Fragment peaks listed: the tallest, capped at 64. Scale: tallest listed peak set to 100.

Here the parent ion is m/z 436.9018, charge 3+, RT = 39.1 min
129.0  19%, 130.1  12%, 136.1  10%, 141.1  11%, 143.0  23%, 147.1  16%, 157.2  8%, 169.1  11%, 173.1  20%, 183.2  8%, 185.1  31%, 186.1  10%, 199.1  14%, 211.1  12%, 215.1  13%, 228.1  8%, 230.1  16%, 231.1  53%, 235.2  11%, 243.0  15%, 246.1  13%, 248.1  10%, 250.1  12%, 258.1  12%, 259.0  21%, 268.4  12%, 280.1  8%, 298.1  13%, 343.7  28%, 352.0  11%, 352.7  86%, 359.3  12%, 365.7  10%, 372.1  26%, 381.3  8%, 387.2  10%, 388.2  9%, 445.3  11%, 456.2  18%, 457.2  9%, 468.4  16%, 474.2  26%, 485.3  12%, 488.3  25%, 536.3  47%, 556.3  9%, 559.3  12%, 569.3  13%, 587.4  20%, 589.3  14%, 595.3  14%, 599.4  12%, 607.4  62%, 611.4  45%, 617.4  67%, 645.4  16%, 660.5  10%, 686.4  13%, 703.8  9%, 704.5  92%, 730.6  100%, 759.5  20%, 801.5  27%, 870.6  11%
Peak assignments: 185.1 y1 +R[Label:13C(6)15N(4)]; 298.1 y2 +I; 536.3 y4 +TH; 607.4 y5 +A; 704.5 y6 +P; 352.7 y6++; 352.0 b6++; 474.2 b4-H2O; 248.1 a2; 387.2 b7++ or b3-H2O
Best hit: QFESLPATHIR[Label:13C(6)15N(4)]
Confidence: 0.99
PTMs: a heavy SILAC label on R11
Formula: C52[13C]6H91N13[15N]4O17
Calculated mass: 1307.6862 Da
Precursor mass error: -2.0 ppm
Explained intensity: 29%
Species: Homo sapiens
Measured neutral mass: 1307.684 Da
Residues whose order the peaks leave open: Q1-L5, T8-H9

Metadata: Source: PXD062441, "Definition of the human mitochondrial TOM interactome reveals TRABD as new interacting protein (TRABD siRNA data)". Sample origin: Homo sapiens. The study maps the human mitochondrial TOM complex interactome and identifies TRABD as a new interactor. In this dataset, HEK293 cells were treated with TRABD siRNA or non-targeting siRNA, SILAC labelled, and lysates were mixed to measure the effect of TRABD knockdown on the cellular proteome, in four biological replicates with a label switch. Sample details: strain: HEK293 Flp-In T-REx; material: whole cell lysate; medium: SILAC DMEM high glucose with 10% dialyzed FBS; time: 72 h after siRNA transfection; silac mix: TRABD siRNA versus non-targeting siRNA. Proteins were digested with trypsin. The measurements used Orbitrap Ascend as the mass spectrometer and HCD for fragmentation. Expect fragment mass errors of up to 0.5 m/z.